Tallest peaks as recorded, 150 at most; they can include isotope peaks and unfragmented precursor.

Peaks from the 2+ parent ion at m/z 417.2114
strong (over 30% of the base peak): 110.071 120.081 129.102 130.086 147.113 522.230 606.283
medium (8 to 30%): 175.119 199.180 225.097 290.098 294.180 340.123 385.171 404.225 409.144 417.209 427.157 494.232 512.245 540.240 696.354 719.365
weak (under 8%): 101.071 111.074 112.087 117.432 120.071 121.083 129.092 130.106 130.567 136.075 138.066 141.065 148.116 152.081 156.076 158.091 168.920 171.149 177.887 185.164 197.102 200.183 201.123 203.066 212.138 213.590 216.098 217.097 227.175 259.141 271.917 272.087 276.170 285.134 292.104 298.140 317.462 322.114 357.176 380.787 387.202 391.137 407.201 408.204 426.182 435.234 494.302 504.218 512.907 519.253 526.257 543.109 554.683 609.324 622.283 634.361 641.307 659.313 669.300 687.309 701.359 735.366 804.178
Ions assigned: [(147.113, "y1"), (294.180, "y2"), (494.302, "y4"), (609.324, "y5"), (696.354, "y6"), (225.097, "b2"), (340.123, "b3"), (427.157, "b4"), (540.240, "b5"), (687.309, "b6"), (129.102, "y1-H2O"), (130.086, "y1-NH3"), (276.170, "y2-H2O"), (322.114, "b3-H2O"), (409.144, "b4-H2O"), (522.230, "b5-H2O"), (669.300, "b6-H2O"), (197.102, "a2"), (512.245, "a5"), (659.313, "a6"), (408.204, "p-H2O²⁺"), (417.209, "p²⁺"), (201.123, "int(SL)"), (203.066, "int(SD)"), (272.087, "int(SDS-H2O)"), (290.098, "int(SDS)"), (110.071, "imm(H)"), (120.081, "imm(F)"), (111.074, "imm(H) M+1"), (121.083, "imm(F) M+1"), (130.106, "y1-H2O M+1"), (148.116, "y1 M+1")]
Peptide call: HSDSLFK
P(correct): 99%
Other contenders: none found
Modifications: none
Chemical formula: C37H56N10O12
Explained intensity: 65%
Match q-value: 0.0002
Measured neutral mass: 832.408 Da

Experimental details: enzyme=trypsin. Analysis was carried out on Orbitrap Fusion Lumos.